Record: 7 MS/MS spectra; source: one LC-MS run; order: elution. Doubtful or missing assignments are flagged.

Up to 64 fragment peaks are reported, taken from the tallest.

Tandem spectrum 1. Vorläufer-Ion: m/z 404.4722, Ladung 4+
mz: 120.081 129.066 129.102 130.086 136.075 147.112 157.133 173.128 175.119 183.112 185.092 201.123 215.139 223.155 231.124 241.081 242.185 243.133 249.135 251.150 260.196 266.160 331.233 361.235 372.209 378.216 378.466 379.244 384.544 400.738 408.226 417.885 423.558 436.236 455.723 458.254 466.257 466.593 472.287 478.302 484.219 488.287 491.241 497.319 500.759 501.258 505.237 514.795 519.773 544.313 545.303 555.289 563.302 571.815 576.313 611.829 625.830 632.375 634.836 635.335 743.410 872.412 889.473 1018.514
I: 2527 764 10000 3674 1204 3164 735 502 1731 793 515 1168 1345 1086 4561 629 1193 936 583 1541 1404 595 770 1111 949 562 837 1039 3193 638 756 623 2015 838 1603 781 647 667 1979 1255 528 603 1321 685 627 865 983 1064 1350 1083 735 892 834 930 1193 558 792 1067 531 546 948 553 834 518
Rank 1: LKHLE[Carbamidomethyl]EQAMFALK (25%); or LKHLEE[Carbamidomethyl]QAMFALK (25%); or LKHLEEQAM[Carbamidomethyl]FALK (20%); or [Carbamidomethyl]-LKHLEEQAMFALK (5%); or other (25%)
Fragment ions for the first candidate: 120.081 immonium F, 129.102 y1-18, 130.086 y1-17, 147.112 y1, 242.185 b2, 260.196 y2, 331.233 y3, 361.235 b3-18, 379.244 b3, 478.302 y4

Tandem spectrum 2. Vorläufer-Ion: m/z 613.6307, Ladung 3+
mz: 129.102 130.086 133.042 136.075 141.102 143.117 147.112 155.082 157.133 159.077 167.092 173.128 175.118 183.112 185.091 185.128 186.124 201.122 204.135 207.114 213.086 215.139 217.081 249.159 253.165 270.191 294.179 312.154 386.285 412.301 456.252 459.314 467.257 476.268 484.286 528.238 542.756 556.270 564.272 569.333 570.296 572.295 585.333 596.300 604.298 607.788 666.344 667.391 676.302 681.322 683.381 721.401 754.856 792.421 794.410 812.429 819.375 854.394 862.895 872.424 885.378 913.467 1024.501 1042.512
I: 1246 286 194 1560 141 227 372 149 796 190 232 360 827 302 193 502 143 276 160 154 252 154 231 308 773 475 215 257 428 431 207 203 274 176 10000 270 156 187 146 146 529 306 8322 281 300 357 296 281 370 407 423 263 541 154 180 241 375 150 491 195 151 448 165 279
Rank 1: LSEFFSSYSESDKRR picked at isotope +1 (99%)
Fragment ions: 136.075 immonium Y, 173.128 a2, 175.118 y1, 183.112 b2-18, 201.122 b2, 312.154 b3-18, 459.314 y3, 564.272 y9^2, 607.788 y10^2, 681.322 y11^2, 754.856 y12^2, 819.375 y13^2, 862.895 y14^2

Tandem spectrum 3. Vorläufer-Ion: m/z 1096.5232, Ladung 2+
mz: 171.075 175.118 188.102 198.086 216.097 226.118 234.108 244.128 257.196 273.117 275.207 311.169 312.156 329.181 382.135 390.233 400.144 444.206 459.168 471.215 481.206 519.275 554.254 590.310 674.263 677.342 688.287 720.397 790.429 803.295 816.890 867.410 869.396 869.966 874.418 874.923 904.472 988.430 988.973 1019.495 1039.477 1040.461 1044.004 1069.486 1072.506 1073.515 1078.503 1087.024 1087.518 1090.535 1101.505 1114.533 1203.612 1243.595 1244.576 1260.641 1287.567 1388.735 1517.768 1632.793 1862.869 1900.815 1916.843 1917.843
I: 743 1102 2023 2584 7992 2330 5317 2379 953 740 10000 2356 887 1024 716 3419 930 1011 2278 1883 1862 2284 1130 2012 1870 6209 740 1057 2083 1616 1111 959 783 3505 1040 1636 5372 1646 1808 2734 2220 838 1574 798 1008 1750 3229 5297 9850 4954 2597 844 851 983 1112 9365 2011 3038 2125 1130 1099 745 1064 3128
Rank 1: NTLDDDEKGLADNLSAEDKK picked at isotope +1 (99%)
Fragment ions: 188.102 a2, 198.086 b2-18, 216.097 b2, 244.128 int. DK, 257.196 y2-18, 275.207 y2, 311.169 b3-18, 312.156 b3-17, 329.181 b3, 390.233 y3, 444.206 b4, 459.168 int. LDDD, 519.275 y4, 590.310 y5, 674.263 b6, 677.342 y6, 790.429 y7, 803.295 b7, 874.418 y16^2, 874.923 y16^2 iso1, 904.472 y8, 988.430 b9, 1019.495 y9, 1073.515 y10-17, 1087.024 p-18^2, 1087.518 p-17^2, 1090.535 y10, 1101.505 b10, 1203.612 y11, 1260.641 y12, 1287.567 b12, 1388.735 y13, 1517.768 y14, 1632.793 y15, 1862.869 y17, 1916.843 b18, 1917.843 b18 iso1

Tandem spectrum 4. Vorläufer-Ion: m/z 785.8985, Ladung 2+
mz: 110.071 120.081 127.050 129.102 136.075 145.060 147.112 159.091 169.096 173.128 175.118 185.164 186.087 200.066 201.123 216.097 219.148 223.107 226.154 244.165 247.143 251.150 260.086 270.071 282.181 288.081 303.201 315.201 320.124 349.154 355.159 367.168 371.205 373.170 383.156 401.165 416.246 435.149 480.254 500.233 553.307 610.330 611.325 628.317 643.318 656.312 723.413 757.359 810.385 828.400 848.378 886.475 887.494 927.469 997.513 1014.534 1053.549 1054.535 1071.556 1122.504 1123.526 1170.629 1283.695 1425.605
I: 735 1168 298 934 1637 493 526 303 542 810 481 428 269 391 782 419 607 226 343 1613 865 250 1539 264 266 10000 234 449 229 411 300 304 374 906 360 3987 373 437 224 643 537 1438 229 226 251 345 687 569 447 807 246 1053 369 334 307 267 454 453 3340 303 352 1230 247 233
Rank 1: [Carbamidomethyl]-DDLVGQYIGHTAPK (45%); or DD[Carbamidomethyl]LVGQYIGHTAPK (15%); or D[Carbamidomethyl]DLVGQYIGHTAPK (10%); or other (30%)
Fragment ions for the first candidate: 110.071 immonium H, 129.102 y1-18, 136.075 immonium Y, 145.060 a1, 147.112 y1, 169.096 int. AP, 186.087 int. GQ, 226.154 y2-18, 244.165 y2, 260.086 a2, 270.071 b2-18, 288.081 b2, 315.201 y3, 367.168 int. GHTA, 373.170 a3, 383.156 b3-18, 401.165 b3, 416.246 y4, 500.233 b4, 553.307 y5, 610.330 y6, 723.413 y7, 848.378 b7, 886.475 y8, 997.513 y9-17, 1014.534 y9, 1053.549 y10-18, 1054.535 y10-17, 1071.556 y10, 1170.629 y11, 1283.695 y12

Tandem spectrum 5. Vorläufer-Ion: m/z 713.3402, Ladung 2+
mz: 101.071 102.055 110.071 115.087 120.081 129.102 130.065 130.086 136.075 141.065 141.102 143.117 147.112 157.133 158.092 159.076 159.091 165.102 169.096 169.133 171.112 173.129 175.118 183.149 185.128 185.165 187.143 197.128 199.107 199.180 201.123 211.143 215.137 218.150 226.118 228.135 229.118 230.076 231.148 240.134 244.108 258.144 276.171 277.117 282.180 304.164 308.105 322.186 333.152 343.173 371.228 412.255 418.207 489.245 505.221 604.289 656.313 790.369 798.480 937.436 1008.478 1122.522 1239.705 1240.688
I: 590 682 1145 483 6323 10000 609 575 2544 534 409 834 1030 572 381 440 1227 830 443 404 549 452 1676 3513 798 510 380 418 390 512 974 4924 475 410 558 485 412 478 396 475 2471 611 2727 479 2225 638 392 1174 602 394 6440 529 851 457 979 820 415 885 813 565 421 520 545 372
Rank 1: [Carbamidomethyl]-VFNAFWVNDEK (40%); or other (60%)
Fragment ions: 102.055 immonium E, 120.081 immonium F, 129.102 a1, 130.086 y1-17, 147.112 y1, 159.091 immonium W, 258.144 y2-18, 276.171 a2, 304.164 b2, 333.152 int. FNA, 418.207 b3, 489.245 b4, 505.221 y4, 604.289 y5, 790.369 y6, 937.436 y7, 1008.478 y8, 1122.522 y9

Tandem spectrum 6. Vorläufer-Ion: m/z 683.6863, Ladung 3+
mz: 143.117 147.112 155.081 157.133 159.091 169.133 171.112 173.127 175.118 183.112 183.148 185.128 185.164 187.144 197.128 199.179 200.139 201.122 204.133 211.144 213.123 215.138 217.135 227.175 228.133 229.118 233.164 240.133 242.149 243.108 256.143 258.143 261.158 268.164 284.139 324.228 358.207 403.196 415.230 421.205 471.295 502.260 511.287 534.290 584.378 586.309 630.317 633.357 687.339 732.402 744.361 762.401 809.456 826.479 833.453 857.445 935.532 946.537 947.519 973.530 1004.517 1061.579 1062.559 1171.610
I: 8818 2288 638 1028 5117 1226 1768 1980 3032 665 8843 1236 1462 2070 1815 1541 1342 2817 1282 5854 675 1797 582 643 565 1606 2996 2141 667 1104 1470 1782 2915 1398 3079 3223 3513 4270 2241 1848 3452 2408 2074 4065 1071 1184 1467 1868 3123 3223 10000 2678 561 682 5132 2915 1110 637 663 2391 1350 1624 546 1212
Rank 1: [Carbamidomethyl]-LSYIVEPWFLGGGASGPGGK (90%)
Fragment ions: 143.117 a1, 147.112 y1, 155.081 int. GP, 159.091 immonium W, 171.112 b1, 201.122 int. VE-28, 204.133 y2, 228.133 int. LGG, 229.118 int. VE, 240.133 b2-18, 243.108 int. GGGA, 256.143 int. PW-28, 258.143 b2, 261.158 y3, 284.139 int. PW, 358.207 y4, 403.196 b3-18, 415.230 y5, 421.205 b3, 502.260 y6, 534.290 b4, 630.317 y8, 633.357 b5, 687.339 y9, 744.361 y10, 762.401 b6, 857.445 y11, 1004.517 y12

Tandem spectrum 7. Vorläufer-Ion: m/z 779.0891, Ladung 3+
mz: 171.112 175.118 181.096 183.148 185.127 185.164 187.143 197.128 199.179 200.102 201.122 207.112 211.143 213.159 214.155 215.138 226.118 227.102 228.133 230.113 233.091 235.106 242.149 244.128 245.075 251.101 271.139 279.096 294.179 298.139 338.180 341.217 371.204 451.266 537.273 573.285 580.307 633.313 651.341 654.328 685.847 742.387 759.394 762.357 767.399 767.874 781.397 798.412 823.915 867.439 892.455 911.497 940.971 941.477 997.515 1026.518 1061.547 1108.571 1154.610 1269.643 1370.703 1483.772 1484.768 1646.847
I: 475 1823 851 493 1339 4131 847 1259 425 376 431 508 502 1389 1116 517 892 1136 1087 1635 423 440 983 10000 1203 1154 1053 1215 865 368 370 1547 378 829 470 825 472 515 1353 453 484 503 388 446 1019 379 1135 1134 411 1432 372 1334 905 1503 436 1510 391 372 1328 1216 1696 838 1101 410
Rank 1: IVQLFSYLTDKDLFAEIYR picked at isotope +1 (99%)
Fragment ions: 175.118 y1, 185.164 a2, 187.143 int. LT-28, 197.128 int. LT-18, 207.112 int. FS-28, 213.159 b2, 214.155 int. QL-28, 215.138 int. LT, 228.133 int. VQ, 233.091 int. SY-18, 235.106 int. FS, 242.149 int. QL, 244.128 int. DK, 251.101 int. SY, 338.180 y2, 341.217 b3, 451.266 y3, 580.307 y4, 651.341 y5, 685.847 y11^2, 742.387 y12^2, 798.412 y6, 823.915 y13^2, 867.439 y14^2, 911.497 y7, 940.971 y15^2, 941.477 y15^2 iso1, 997.515 y16^2, 1026.518 y8, 1061.547 y17^2, 1154.610 y9, 1269.643 y10, 1370.703 y11, 1483.772 y12, 1484.768 y12 iso1, 1646.847 y13

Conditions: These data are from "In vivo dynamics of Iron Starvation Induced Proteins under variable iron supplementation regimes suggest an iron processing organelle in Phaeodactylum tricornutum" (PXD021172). Sample origin: Phaeodactylum tricornutum. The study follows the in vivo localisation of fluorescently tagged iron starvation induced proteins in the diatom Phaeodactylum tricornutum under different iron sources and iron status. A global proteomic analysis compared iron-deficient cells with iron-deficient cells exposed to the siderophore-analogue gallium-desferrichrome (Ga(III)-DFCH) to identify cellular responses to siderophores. Conditions of this sample: material: cells. Protease: trypsin. Data acquired on Q Exactive Plus.